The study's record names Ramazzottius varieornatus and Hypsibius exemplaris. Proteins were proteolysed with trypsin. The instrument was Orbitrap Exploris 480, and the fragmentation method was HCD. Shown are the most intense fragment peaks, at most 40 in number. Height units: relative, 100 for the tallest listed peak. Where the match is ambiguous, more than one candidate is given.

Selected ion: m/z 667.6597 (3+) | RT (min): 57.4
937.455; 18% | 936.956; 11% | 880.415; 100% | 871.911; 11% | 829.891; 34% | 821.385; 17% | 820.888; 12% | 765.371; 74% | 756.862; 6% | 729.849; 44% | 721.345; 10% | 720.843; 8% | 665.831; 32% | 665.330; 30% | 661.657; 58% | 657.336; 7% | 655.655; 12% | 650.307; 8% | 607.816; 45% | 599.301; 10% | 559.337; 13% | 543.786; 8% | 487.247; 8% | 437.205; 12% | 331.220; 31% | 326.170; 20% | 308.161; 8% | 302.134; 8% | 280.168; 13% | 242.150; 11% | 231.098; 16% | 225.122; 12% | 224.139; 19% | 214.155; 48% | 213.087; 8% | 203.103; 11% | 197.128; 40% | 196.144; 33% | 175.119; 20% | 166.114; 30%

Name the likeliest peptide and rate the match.
1) QLTEAEDQLNNADLDRR | 99%

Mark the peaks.
880.415 -> y15²⁺ | 765.371 -> y13²⁺ | 661.657 -> parent-H2O³⁺ | 214.155 -> a2 | 607.816 -> y10²⁺ | 729.849 -> y12²⁺ | 829.891 -> y14²⁺ | 665.831 -> y11²⁺ 13C | 331.220 -> y2 | 665.330 -> y11²⁺ | 166.114 -> y2²⁺ | 326.170 -> b3-NH3 | 175.119 -> y1 | 224.139 -> b2-H2O | 937.455 -> y16²⁺ 13C | 821.385 -> y14-NH3²⁺ | 231.098 -> TE internal | 559.337 -> y4 | 280.168 -> y4²⁺ | 820.888 -> y14-H2O²⁺ | 225.122 -> b2-NH3 | 242.150 -> b2 | 936.956 -> y16²⁺ | 203.103 -> TE-CO internal | 599.301 -> y10-NH3²⁺ | 721.345 -> y12-H2O²⁺ 13C | 487.247 -> y8²⁺ | 213.087 -> TE-H2O internal | 720.843 -> y12-H2O²⁺ | 543.786 -> y9²⁺ | 302.134 -> TEA internal | 657.336 -> y5-NH3 | 756.862 -> y13-NH3²⁺